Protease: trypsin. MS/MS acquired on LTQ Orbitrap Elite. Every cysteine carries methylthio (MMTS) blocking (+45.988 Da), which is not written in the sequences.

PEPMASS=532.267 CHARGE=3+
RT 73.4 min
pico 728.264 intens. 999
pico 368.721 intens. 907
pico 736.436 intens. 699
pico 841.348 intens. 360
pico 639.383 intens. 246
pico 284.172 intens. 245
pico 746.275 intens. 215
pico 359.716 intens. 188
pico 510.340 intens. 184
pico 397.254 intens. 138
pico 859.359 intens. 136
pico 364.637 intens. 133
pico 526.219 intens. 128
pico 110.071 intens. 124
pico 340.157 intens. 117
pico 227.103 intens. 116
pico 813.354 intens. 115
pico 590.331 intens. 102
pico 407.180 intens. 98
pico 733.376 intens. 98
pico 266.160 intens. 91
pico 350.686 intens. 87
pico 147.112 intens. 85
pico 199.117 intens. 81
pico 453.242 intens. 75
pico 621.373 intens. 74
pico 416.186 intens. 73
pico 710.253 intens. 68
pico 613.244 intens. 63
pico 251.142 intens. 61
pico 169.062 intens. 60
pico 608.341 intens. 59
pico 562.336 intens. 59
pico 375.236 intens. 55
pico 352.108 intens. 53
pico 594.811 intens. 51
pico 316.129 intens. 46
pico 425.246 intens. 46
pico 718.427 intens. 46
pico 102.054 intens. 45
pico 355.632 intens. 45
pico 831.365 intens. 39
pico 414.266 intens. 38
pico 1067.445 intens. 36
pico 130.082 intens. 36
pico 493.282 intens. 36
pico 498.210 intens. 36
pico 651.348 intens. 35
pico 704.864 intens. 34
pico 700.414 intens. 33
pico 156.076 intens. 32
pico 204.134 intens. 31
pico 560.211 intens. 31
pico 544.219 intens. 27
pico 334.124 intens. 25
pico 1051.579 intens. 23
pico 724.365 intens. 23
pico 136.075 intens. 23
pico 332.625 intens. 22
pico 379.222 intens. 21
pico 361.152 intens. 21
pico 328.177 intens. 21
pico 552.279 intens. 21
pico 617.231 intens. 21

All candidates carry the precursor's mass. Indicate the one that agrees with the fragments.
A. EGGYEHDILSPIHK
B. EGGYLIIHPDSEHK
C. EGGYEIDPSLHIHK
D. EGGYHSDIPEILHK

The answer is D.

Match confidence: 0.99
Ions assigned: {"y1": 147.11, "y2": 284.17, "y3": 397.25, "y4": 510.34, "y5": 639.38, "y6": 736.44, "y6++": 368.72, "y9": 1051.58, "y12++": 704.86, "y13++": 733.38, "b5": 544.22, "b6++": 316.13, "b7": 746.28, "b8": 859.36, "y2-H2O": 266.16, "y5-H2O": 621.37, "y6-H2O": 718.43, "y6-H2O++": 359.72, "y13-H2O++": 724.37, "b2-H2O": 169.06, "b7-H2O": 728.26, "b7-H2O++": 364.64, "b8-H2O": 841.35, "b10-H2O": 1067.45, "a1": 102.05, "a8": 831.37, "internal-PE": 227.10, "internal-PEILH": 590.33, "imm. H": 110.07, "imm. Y": 136.08}